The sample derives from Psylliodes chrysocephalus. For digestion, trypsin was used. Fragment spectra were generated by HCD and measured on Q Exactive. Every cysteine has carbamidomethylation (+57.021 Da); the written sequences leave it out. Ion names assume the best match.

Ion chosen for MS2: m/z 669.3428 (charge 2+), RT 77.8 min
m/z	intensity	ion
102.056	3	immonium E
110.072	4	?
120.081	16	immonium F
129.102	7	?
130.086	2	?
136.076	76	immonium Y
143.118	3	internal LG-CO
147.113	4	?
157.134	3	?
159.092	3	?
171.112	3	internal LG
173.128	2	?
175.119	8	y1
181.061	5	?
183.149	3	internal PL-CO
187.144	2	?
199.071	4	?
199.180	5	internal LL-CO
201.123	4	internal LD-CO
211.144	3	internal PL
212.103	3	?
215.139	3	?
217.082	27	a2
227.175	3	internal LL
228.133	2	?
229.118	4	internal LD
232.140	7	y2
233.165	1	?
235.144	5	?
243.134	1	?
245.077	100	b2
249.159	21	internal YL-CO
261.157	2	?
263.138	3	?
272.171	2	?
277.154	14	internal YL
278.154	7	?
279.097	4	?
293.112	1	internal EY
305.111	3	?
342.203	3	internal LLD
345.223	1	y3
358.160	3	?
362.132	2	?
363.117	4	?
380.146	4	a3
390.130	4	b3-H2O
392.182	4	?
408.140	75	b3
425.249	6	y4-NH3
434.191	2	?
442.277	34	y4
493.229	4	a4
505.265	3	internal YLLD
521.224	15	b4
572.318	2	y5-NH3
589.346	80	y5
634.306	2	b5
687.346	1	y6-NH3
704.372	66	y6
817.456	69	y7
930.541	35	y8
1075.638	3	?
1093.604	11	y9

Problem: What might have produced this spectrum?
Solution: DEYLLDFPLGR (99%)